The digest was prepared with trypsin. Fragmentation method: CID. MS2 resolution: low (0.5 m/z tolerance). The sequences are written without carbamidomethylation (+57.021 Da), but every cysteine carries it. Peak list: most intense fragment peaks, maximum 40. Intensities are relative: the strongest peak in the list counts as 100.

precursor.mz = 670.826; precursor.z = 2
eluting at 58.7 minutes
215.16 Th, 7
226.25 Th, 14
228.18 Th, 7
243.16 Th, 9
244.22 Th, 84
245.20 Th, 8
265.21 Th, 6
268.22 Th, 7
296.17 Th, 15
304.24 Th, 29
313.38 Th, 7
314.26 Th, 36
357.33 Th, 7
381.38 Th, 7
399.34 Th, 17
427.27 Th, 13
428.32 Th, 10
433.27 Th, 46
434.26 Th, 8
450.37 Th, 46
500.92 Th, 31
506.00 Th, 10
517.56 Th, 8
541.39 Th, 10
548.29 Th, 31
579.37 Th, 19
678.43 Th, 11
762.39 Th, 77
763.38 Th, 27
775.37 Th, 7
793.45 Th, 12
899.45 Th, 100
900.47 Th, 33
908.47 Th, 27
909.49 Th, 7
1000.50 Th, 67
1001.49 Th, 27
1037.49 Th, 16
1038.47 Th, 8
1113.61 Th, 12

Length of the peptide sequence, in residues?
Residues: 12.

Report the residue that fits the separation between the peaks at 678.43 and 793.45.
A residue mass of 115.03, that of aspartate (D), matches the observed gap of 115.02.

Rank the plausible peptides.
GGILTHVDDEER (near certain, 99%)

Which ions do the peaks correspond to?
304.24 y_2
433.27 y_3
548.29 y_4
762.39 y_6
899.45 y_7
450.37 y_7^2
1000.50 y_8
500.92 y_8^2
1113.61 y_9
228.18 b_3
579.37 b_6
678.43 b_7
793.45 b_8
908.47 b_9
1037.49 b_10
775.37 b_8-H2O
313.38 a_4
434.26 y_3 isotope
763.38 y_6 isotope
900.47 y_7 isotope
909.49 b_9 isotope
1001.49 y_8 isotope
1038.47 b_10 isotope

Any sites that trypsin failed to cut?
No.

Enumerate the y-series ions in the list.
y2, y3, y4, y6, y7, y8 and y9.

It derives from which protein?
NADH-quinone oxidoreductase subunit I (nuoI, Q6MIR9, Bdellovibrio bacteriovorus), residues 158 to 169.